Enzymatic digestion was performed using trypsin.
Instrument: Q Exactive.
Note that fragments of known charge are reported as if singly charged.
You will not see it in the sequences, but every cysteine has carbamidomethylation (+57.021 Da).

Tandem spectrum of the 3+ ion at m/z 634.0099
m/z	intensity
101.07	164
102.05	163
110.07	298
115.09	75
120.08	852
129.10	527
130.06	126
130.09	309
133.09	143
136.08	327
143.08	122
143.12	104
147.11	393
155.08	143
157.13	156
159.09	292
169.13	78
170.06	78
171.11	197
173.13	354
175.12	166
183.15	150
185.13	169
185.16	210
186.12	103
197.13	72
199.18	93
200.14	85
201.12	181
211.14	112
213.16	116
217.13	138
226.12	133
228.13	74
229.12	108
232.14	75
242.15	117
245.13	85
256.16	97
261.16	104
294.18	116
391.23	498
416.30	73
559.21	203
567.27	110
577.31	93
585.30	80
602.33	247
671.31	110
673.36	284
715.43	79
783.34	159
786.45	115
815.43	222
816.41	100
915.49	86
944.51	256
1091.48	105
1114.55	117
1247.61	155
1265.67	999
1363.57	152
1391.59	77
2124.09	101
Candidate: ERLSISEVEALAQELGR
Probability: 0.90
Other contenders: none found
Precursor mass error: +0.9 ppm | Precursor neutral mass: 1899.008 Da
Peak annotations:
imm. Q: 101.07
a1: 102.05
y1: 175.12
y2: 232.14
y5-NH3: 585.30
y6: 673.36
y7: 786.45
b7: 815.43